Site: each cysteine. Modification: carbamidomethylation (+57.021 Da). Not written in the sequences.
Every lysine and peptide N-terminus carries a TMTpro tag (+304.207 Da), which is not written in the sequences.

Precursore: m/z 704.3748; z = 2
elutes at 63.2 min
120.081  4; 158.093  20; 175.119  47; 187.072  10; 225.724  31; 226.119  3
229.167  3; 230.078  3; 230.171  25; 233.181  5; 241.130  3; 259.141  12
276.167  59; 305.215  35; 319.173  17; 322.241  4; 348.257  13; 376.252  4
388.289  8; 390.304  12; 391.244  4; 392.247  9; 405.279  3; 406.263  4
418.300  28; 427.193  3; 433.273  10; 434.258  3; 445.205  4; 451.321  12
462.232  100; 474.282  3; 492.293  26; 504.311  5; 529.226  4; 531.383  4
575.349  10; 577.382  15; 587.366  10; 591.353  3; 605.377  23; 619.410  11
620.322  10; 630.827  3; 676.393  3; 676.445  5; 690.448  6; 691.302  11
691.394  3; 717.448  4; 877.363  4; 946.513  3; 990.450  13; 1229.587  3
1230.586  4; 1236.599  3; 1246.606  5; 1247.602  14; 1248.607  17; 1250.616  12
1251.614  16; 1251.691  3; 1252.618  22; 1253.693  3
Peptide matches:
1. LLGENDGETR, 0.99
PTMs: only the fixed ones
Elemental formula: C52[13C]7H99N15[15N]2O22
Theoretical neutral mass: 1406.7326 Da
Share of listed intensity explained: 47%
Cleavages seen: 6 of 9
From protein: E3 ubiquitin-protein ligase HERC2 (Herc2, A0A0G2JUC9)
Residues: 3797-3806
Protein's organism: Rattus norvegicus
Observed mass: 1406.735 Da
Order not fixed by the main ion series: G3-E4, N5-D6, G7-E8
Fragment annotation: 175.119 -> y1+, 276.167 -> y2+, 462.232 -> y4+, 691.302 -> y6+, 877.363 -> y8+, 990.450 -> y9+, 418.300 -> b1+, 531.383 -> b2+, 717.448 -> b4+, 946.513 -> b6+, 158.093 -> y1-NH3+, 259.141 -> y2-NH3+, 445.205 -> y4-NH3+, 390.304 -> a1+, 187.072 -> internal-GE, 230.078 -> internal-ND, 305.215 -> tag ion

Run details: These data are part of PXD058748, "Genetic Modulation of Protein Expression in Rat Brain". The sample analysed here came from Rattus norvegicus. Sample details: material: whole brain. Digestion of the proteins employed trypsin. Instrument: Orbitrap Fusion, HCD.